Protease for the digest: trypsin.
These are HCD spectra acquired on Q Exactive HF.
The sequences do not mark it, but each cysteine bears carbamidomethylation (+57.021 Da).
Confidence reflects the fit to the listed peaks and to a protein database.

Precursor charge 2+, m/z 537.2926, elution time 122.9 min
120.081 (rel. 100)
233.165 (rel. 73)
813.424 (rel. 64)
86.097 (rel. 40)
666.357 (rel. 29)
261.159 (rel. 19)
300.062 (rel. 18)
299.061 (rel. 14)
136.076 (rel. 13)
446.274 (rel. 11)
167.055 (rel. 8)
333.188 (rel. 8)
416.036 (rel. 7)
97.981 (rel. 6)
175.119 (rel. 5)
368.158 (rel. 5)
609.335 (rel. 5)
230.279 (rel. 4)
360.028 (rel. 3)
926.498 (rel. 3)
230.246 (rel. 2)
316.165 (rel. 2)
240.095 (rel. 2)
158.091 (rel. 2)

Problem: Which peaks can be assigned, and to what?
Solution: y1 at 175.119, y3 at 333.188, y4 at 446.274, y5 at 609.335, y6 at 666.357, y7 at 813.424, b2 at 261.159, y1-NH3 at 158.091, y3-NH3 at 316.165, a2 at 233.165, int. FGY at 368.158, immonium L/I at 86.097, immonium F at 120.081, immonium Y at 136.076

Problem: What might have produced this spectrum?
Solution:
#1 FLFGYLGTR - confident, 99%

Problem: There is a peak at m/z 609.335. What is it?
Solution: m/z 609.335, ion y5, the last 5 residues (YLGTR), charge 1+.

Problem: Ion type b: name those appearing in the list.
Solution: b2.

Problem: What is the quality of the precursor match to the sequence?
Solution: Computed m/z 537.2926, giving +0.1 ppm error.

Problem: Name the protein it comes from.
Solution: Large ribosomal subunit protein eL6 (rpl-6, P47991), residues 195 to 203.